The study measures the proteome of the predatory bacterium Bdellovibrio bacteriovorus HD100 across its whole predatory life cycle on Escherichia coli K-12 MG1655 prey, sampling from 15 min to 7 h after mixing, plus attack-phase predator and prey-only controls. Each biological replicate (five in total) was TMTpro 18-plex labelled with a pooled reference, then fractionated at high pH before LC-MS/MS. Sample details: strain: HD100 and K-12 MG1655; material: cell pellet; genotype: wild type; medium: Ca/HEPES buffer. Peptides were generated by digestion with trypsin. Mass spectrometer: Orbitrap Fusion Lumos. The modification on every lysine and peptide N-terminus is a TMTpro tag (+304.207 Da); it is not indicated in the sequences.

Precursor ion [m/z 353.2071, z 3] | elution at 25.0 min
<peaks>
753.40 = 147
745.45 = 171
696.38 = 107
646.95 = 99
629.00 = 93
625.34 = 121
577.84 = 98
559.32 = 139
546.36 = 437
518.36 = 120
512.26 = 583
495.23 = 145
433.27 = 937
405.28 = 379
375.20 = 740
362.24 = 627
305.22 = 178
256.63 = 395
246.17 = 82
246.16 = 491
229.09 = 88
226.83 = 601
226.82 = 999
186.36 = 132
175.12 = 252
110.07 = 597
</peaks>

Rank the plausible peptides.
1. GALHEAR (very high, 99%)

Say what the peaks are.
mz,ion
433.27,b2
375.20,y3
362.24,b1
110.07,Imm-H
512.26,y4
246.16,y2
546.36,b3
256.63,y4²⁺
405.28,a2
175.12,y1
305.22,intact tag
495.23,y4-NH3
625.34,y5
518.36,a3
696.38,y6